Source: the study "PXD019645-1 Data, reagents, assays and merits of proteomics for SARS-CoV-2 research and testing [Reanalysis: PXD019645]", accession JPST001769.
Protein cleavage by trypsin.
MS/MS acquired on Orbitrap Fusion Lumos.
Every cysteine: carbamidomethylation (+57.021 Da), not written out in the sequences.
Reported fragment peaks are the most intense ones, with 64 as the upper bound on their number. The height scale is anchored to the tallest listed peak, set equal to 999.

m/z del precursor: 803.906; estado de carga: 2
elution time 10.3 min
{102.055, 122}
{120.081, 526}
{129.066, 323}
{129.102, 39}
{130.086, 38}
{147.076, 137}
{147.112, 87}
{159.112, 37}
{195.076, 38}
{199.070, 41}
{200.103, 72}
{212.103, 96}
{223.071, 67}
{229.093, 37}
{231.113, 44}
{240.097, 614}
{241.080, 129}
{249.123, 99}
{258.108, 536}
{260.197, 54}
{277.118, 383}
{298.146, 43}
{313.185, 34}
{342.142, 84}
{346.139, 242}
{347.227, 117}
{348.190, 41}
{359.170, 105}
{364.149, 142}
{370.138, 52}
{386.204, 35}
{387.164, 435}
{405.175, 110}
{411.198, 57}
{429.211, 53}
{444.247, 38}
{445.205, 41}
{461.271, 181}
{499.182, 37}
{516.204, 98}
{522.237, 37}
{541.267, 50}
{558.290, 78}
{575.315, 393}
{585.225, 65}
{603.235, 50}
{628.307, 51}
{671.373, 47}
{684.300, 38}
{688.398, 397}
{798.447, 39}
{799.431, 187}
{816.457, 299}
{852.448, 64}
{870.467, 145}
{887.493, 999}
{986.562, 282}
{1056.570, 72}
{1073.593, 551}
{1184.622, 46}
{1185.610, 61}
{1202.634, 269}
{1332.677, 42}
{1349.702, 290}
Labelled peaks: y1 (147.112), y2 (260.197), y3 (347.227), y4 (461.271), y5 (575.315), y6 (688.398), y7 (816.457), y8 (887.493), y8(2+) (444.247), y9 (986.562), y10 (1073.593), y11 (1202.634), y12 (1349.702), b2 (258.108), b3 (405.175), y1-18 (129.102), y1-17 (130.086), y5-17 (558.290), y6-17 (671.373), y7-18 (798.447), y7-17 (799.431), y8-17 (870.467), y10-17 (1056.570), y11-18 (1184.622), y11-17 (1185.610), y12-17 (1332.677), b2-18 (240.097), b2-17 (241.080), b3-18 (387.164), b4-18 (516.204), b5-18 (603.235), a1 (102.055), internal AQ (200.103), internal NN (229.093), internal FE-28 (249.123), internal FE (277.118), internal AQL (313.185), internal FES-18 (346.139), internal FES (364.149), internal SVAQ (386.204), internal LNNS (429.211), immonium F (120.081)
Leading candidate: EQFESVAQLNNSLK [0.99]
PTMs: none
Chemical formula: C69H111N19O25
Explained intensity: 85%
Bonds covered: 12 of 13
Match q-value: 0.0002
Measured neutral mass: 1605.797 Da